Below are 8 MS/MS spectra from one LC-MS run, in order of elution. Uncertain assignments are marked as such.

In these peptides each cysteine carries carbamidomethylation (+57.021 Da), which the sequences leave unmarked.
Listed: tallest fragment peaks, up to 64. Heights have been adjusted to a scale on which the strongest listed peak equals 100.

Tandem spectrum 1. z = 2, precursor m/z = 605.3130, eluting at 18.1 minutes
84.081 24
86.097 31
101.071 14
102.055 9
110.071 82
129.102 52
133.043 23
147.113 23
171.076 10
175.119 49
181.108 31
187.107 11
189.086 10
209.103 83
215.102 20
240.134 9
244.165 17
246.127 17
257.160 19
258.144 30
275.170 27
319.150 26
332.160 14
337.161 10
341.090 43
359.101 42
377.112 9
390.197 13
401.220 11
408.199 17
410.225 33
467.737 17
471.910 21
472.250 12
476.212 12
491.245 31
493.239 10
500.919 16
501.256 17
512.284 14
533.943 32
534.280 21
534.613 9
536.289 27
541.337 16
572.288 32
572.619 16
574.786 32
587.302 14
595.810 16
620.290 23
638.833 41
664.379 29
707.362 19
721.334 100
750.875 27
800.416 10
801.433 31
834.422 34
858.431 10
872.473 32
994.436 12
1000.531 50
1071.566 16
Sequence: HAQAHGFSVVR at M+1 (good)
Marked peaks:
b2 209.103
H immonium 110.071
y9 1000.531
y1 175.119
y8 872.473
y7 801.433
a2 181.108
y6 664.379
y10²⁺ 536.289
b3-H2O 319.150
y2-NH3 257.160
b4 408.199
y10 1071.566
prec-H2O²⁺ 595.810
Q immonium 101.071
y7²⁺ 401.220
b3 337.161

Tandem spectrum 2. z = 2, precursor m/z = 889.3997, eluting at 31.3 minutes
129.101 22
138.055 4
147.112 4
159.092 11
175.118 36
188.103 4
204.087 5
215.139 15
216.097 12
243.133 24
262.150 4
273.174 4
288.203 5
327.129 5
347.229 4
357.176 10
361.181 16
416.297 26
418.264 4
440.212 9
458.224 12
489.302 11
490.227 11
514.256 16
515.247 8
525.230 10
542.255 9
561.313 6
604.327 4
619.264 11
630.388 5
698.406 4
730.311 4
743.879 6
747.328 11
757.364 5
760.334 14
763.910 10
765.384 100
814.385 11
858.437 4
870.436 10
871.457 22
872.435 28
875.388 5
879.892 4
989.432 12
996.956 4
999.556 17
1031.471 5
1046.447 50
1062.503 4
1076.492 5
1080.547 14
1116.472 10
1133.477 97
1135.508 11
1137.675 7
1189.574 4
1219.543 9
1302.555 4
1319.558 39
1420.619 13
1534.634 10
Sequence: IENTWSGNQQEEADR at M+1 (firm)
Marked peaks:
y10 1133.477
y9 1046.447
y11 1319.558
y1 175.118
b2 243.133
y3 361.181
a2 215.139
y12 1420.619
int NT 216.097
y8 989.432
b4 458.224
W immonium 159.092
y4 490.227
y6 747.328
y5 619.264
b3 357.176
y13 1534.634
y10-NH3 1116.472
b4-H2O 440.212
y7 875.388
int NT-CO 188.103
y11-NH3 1302.555
y6-NH3 730.311
prec-H2O²⁺ 879.892

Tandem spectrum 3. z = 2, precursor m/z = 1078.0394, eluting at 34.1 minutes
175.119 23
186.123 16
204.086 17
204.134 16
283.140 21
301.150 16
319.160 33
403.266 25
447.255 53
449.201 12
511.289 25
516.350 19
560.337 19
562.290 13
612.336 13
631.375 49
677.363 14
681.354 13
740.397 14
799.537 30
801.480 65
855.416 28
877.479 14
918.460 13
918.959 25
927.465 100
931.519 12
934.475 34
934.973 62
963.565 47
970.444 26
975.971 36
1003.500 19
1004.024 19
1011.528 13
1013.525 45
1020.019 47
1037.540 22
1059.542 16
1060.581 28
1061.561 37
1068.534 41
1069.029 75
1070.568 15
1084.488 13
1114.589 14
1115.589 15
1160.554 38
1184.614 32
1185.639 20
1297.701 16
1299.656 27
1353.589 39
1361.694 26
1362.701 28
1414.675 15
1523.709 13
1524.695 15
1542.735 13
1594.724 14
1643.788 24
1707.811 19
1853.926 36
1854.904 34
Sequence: DGKPLTQDDNGPDGIAIKDGK at M+1 (firm)
Marked peaks:
y18²⁺ 927.465
prec-NH3²⁺ 1069.029
y8 801.480
y4 447.255
y6 631.375
y20²⁺ 1020.019
prec-H2O²⁺ 1068.534
b13 1353.589
y18 1853.926
b19²⁺ 975.971
y3 319.160
y12 1184.614
b8 855.416
y13 1299.656
b9 970.444
y18-NH3²⁺ 918.959
b5 511.289
y16 1643.788
b3-H2O 283.140
b17 1707.811
y5 560.337
b3 301.150
y2-H2O 186.123
y2 204.134
y11 1070.568
y14 1414.675
b7 740.397
b16 1594.724
b15 1523.709
b18²⁺ 918.460
b10 1084.488
y15 1542.735
b6 612.336

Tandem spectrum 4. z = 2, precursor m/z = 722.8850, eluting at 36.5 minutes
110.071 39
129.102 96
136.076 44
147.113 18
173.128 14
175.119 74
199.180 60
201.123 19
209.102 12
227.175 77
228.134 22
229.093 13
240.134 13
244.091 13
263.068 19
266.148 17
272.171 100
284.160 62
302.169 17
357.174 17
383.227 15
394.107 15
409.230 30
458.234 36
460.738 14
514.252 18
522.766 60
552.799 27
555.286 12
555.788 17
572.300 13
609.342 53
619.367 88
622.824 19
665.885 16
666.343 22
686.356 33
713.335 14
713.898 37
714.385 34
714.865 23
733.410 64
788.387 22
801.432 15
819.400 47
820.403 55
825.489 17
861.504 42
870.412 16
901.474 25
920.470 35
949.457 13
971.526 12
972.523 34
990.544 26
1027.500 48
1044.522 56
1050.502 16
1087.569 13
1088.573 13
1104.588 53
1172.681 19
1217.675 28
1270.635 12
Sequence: VAYHALGNVDEVR at M+2 (fair)
Marked peaks:
y1 175.119
Y immonium 136.076
H immonium 110.071
y9 972.523
y8 901.474
y7 788.387
y10²⁺+i 555.788
y10²⁺ 555.286

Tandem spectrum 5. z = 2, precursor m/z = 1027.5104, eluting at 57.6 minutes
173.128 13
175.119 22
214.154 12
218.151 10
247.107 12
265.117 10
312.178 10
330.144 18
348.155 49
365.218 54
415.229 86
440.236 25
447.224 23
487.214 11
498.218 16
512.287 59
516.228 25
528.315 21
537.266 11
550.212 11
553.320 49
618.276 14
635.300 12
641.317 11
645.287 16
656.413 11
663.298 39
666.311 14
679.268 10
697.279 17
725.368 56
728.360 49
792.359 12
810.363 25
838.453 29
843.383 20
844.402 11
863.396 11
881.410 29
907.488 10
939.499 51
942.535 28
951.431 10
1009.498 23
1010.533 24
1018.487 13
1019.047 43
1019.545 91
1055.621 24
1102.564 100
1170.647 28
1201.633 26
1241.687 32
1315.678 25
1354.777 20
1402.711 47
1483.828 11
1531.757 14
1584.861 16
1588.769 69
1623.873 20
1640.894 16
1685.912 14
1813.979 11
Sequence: YTTVGESNVYTLGDIGAHR at M+1 (firm)
Marked peaks:
y10 1102.564
y15 1588.769
y7 725.368
y9 939.499
y5 553.320
b3-H2O 348.155
y13 1402.711
y8 838.453
y11 1201.633
y4 440.236
y12 1315.678
b4-H2O 447.224
y1 175.119
y14 1531.757
prec-NH3²⁺ 1018.487
b2-H2O 247.107
y2 312.178
b2 265.117

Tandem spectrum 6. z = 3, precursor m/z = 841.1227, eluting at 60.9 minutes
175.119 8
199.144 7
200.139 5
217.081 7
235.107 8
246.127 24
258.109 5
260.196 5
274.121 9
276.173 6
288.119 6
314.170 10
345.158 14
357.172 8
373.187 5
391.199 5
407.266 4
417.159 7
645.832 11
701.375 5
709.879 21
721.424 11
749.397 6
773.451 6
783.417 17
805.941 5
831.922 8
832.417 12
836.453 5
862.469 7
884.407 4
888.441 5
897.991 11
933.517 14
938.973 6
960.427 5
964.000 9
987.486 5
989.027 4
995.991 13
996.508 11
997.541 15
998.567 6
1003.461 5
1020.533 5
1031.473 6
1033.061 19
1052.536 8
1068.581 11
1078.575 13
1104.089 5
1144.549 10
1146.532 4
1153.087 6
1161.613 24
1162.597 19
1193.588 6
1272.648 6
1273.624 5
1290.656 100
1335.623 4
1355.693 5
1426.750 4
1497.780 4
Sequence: VVDAAAQAALLAAANAAGNRPEEAKK at M+1 (firm)
Marked peaks:
y24²⁺ 1161.613
y21²⁺ 1033.061
y20²⁺ 997.541
y19²⁺ 933.517
y18²⁺ 897.991
y22²⁺ 1068.581
b3 314.170
b2 199.144
y17²⁺ 862.469
y15²⁺ 749.397
y24-NH3²⁺ 1153.087
int DAA 258.109
y23²⁺ 1104.089
y16²⁺ 805.941
y13 1355.693
y6 701.375
y15 1497.780
y20-NH3²⁺ 989.027
y14 1426.750

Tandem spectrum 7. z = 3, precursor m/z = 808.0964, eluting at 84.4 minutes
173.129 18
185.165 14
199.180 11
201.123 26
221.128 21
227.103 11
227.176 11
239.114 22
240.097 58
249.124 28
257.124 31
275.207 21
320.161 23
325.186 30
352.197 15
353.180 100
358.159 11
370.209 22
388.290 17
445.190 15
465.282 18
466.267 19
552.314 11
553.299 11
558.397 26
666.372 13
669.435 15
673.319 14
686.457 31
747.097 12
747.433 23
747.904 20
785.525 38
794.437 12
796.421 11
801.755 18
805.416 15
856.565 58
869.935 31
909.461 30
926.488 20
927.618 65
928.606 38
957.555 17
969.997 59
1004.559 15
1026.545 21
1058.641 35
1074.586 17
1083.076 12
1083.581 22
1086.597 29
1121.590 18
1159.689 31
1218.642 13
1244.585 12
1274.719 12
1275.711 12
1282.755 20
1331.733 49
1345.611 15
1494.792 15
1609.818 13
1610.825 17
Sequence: QQLLSLEDYGDTMAAVQGLLKK at M+1 (firm)
Marked peaks:
b3-NH3 353.180
y18²⁺ 969.997
b2-NH3 240.097
y8 856.565
y13 1331.733
y7 785.525
y10 1058.641
y16²⁺ 869.935
y11 1159.689
y6 686.457
b2 257.124
b8-H2O 909.461
y5 558.397
int LS 201.123
b2-H2O 239.114
y20²⁺+i 1083.581
b3 370.209
y19²⁺ 1026.545
y2 275.207
y14²⁺ 747.904
y17²⁺ 926.488
b4-NH3 466.267
b4-H2O 465.282
prec-H2O³⁺ 801.755
int LS-CO 173.129
y15+i 1610.825
y3 388.290
b3-H2O 352.197
int SLED 445.190
y14 1494.792
b12-H2O 1345.611
y6-NH3 669.435
y15²⁺ 805.416
y13²⁺ 666.372
y15 1609.818
y12+i 1275.711
b11-H2O 1244.585
b7-H2O 794.437
y12 1274.719
y20²⁺ 1083.076
y15-H2O²⁺ 796.421
b5-NH3 553.299
b5-H2O 552.314
int LED 358.159
int LL-CO 199.180
int LL 227.176

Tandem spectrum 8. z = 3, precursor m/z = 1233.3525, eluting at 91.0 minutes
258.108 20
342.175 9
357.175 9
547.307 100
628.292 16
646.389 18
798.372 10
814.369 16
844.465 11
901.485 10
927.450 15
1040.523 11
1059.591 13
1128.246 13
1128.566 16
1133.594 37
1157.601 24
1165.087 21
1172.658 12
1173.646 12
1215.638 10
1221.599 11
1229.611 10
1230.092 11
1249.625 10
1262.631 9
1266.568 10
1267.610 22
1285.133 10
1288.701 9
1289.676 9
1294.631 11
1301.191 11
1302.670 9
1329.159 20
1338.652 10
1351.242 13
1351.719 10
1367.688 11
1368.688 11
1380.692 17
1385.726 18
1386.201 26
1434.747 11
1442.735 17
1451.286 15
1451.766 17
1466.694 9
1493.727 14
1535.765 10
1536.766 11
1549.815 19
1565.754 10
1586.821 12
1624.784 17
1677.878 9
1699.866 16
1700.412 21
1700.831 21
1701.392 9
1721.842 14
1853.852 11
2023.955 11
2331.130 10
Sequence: ILAPEGSQAEVGDLIAIIVEKDFDLSNIVVPTTTK at M+2 (tentative); alternatively ILAPEGSQAEVGDLIAIIVEKDFDLSN[Deamidated]IVVPTTTK at M+1 (speculative)
Either deamidation, or the instrument picked a heavier isotope.
Marked peaks (first sequence):
y5 547.307
y32³⁺ 1133.594
b13 1267.610
y14 1549.815
y6 646.389
b14 1380.692
y32²⁺ 1699.866
y10 1059.591
y30²⁺ 1586.821
y24²⁺ 1301.191
b13-H2O 1249.625
b17 1677.878
int AEVG 357.175
b24²⁺ 1262.631

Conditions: Sample origin: Nasonia vitripennis. The peptides result from digestion with trypsin. For these measurements the instrument was Q Exactive HF.